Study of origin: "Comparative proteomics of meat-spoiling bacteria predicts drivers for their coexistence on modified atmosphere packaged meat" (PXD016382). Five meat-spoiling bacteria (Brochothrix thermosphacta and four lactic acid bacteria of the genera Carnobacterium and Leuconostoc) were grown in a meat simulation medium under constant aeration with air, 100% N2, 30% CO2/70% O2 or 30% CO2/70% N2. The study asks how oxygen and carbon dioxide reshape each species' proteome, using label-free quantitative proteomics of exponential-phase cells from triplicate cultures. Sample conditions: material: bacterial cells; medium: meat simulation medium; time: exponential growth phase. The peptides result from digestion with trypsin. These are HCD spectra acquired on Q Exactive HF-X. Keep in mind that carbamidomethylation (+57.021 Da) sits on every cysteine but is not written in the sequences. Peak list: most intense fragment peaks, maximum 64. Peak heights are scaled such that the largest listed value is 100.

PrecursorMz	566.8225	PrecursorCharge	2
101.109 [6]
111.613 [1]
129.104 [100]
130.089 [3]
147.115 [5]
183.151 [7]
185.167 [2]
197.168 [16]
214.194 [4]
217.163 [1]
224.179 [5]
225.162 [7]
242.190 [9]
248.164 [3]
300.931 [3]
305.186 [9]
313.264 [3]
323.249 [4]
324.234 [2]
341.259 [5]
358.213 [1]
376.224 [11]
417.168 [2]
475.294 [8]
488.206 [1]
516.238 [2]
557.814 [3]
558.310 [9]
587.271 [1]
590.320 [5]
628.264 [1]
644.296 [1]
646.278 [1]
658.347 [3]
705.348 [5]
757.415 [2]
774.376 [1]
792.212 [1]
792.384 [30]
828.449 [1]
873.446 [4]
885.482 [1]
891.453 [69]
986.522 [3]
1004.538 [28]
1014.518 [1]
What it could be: {"KIVSDDVAGTK": "99%"}
Mods: none | Formula: C48H85N13O18 | Calculated mass: 1131.6136 Da | Precursor error: +14.9 ppm | Matched intensity: 90% | Backbone bonds with an ion: 10 of 10 | Protein match: Glutamine--fructose-6-phosphate aminotransferase [isomerizing] (glmS, A0AAW9JYT9) | Location: 57-67 | Protein's organism: Carnobacterium maltaromaticum | Order taken from the database: none
Fragment matches: 101.109 is a1 | 129.104 is y1-H2O | 130.089 is y1-NH3 | 147.115 is y1 | 214.194 is a2 | 224.179 is b2-H2O | 225.162 is b2-NH3 | 242.190 is b2 | 248.164 is y2 | 305.186 is y3 | 313.264 is a3 | 323.249 is b3-H2O | 324.234 is b3-NH3 | 341.259 is b3 | 358.213 is y4-H2O | 376.224 is y4 | 417.168 is internal VSDD | 475.294 is y5 | 557.814 is parent-H2O++ | 558.310 is parent-NH3++ | 590.320 is y6 | 658.347 is b6 | 705.348 is y7 | 757.415 is b7 | 774.376 is y8-H2O | 792.384 is y8 | 828.449 is b8 | 873.446 is y9-H2O | 885.482 is b9 | 891.453 is y9 | 986.522 is b10 | 1004.538 is y10